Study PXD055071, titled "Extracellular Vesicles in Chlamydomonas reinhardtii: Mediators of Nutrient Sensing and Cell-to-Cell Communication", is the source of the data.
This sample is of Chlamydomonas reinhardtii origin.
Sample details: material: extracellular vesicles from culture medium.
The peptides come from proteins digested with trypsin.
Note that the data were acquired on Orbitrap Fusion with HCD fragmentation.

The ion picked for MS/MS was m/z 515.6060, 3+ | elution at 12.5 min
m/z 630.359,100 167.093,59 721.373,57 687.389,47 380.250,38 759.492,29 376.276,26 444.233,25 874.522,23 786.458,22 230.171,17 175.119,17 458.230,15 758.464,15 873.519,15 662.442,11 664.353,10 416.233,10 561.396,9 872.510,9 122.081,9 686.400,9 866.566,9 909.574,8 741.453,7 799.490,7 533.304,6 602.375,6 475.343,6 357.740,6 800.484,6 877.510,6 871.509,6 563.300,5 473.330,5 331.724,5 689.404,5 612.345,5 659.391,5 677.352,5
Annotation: 175.119 (y1), 533.304 (y5), 630.359 (y6), 416.233 (b2), 563.300 (b3), 664.353 (b4), 721.373 (b5), 458.230 (b6 2+), 612.345 (y6-H2O), 230.171 (tag ion)
Likeliest peptide: [TMT6plex]-ADFTGH[Carbamidomethyl]PSISAR
Estimated probability: 90%
Next best: none found
PTMs: a TMT 6/10/11-plex tag on the N-terminus and carbamidomethylation on H6; Formula: C64[13C]4H106N19[15N]O21; Monoisotopic mass: 1543.7946 Da; Mass error: +1.0 ppm; Bond coverage: 7 of 11; Protein match: Uncharacterized protein (CHLRE_11g475150v5, A8JFQ9); Residues: 176-187; Protein's organism: Chlamydomonas reinhardtii; Observed mass: 1543.796 Da; Order taken from the database: A1-D2, S8-A11